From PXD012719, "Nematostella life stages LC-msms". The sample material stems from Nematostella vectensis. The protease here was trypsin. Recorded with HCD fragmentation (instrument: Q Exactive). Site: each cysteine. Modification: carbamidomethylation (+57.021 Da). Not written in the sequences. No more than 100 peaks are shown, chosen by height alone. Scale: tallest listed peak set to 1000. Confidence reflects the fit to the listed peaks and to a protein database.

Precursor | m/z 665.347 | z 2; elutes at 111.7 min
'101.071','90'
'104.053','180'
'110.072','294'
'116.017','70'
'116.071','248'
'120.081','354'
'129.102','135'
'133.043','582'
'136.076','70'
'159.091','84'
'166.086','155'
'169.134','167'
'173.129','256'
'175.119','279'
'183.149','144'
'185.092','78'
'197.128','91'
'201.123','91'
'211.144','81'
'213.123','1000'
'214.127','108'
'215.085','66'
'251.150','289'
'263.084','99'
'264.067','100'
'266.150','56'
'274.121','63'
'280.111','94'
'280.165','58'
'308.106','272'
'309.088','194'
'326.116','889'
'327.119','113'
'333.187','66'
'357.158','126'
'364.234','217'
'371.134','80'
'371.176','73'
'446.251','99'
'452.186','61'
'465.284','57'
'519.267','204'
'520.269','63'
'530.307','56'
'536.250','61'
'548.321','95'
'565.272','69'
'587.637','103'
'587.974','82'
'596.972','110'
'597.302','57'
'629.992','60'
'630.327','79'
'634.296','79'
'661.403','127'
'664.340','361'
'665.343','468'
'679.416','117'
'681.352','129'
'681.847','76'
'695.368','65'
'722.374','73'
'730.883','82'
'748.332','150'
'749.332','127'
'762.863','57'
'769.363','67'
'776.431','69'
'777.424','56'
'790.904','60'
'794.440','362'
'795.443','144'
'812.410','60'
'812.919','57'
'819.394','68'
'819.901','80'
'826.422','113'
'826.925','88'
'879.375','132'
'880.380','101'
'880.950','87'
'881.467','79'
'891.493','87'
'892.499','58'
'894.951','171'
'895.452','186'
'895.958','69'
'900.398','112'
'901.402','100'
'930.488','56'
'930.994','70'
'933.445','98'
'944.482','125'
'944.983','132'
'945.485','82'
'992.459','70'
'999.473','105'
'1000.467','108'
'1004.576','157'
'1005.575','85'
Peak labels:
166.086 y1 +F
326.116 y2 +C
536.250 y4 +PI
251.150 b2 +LH
364.234 b3 +L
465.284 b4 +T
679.416 b6 +TI
794.440 b7 +D
891.493 b8 +P
446.251 b8++
1004.576 b9 +I
308.106 y2-H2O
548.321 b5-H2O
661.403 b6-H2O
776.431 b7-H2O
665.343 parent++
371.176 int PIC
110.072 immonium H
120.081 immonium F
133.043 immonium C(cam)
327.119 y2 isotope
795.443 b7 isotope
892.499 b8 isotope
1005.575 b9 isotope
Ranked matches:
1) LHLTTIDPICF (99%)
Chemical formula: C61H96N14O17S
Explained intensity: 37%
Bonds covered: 8 of 10
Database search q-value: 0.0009
From protein: Vitellogenin (NEMVEDRAFT_v1g205229, A7S177)
Position in protein: 1059-1069
Taxon: Nematostella vectensis
Cleavage: one end was not made by the enzyme
Order not fixed by the main ion series: L1-H2, T5-I6